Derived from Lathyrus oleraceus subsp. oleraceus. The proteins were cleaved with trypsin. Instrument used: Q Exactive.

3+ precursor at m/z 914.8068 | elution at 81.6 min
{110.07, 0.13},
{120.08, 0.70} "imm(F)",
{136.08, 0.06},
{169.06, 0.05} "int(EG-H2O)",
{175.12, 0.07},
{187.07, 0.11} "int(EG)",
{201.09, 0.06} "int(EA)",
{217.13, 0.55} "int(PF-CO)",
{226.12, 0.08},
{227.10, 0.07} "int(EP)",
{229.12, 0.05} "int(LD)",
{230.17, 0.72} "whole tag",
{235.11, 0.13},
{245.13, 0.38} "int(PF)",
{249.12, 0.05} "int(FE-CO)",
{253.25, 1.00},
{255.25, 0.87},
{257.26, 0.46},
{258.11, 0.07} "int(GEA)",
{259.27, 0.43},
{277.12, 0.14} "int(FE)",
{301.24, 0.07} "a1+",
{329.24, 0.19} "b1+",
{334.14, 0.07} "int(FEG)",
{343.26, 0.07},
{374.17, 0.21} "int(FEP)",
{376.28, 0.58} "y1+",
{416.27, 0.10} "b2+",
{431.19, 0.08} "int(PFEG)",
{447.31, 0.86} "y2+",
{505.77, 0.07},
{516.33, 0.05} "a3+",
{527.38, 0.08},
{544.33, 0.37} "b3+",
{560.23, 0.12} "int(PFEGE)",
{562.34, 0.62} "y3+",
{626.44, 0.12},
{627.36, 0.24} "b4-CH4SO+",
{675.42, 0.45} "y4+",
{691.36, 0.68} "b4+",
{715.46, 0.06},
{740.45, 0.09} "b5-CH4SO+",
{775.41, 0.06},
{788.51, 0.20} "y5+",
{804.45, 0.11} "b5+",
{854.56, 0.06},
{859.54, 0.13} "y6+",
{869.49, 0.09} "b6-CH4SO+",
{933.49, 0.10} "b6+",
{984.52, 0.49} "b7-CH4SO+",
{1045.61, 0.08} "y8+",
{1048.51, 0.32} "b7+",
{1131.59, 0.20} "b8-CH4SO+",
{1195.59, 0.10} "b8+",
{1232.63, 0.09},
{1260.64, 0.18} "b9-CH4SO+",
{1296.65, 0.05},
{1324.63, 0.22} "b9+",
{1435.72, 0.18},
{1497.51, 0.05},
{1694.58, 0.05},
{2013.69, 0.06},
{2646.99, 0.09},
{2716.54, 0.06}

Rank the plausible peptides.
[TMT6plex]-VSQM[Oxidation]IEDFEPFEGEALLDAK[TMT6plex] - 99%

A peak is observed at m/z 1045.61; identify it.
Peak at m/z 1045.61, assigned y8+: the last 8 residues (GEALLDAK), charge 1+.

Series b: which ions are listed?
b1, b2, b3, b4, b5, b6, b7, b8 and b9.

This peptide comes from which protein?
Elongation factor 1-gamma (KIW84_015908, A0A9D5BRZ7, Pisum sativum), residues 394 to 413; it is shared, with other genes numbering 2.

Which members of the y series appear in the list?
y1, y2, y3, y4, y5, y6 and y8.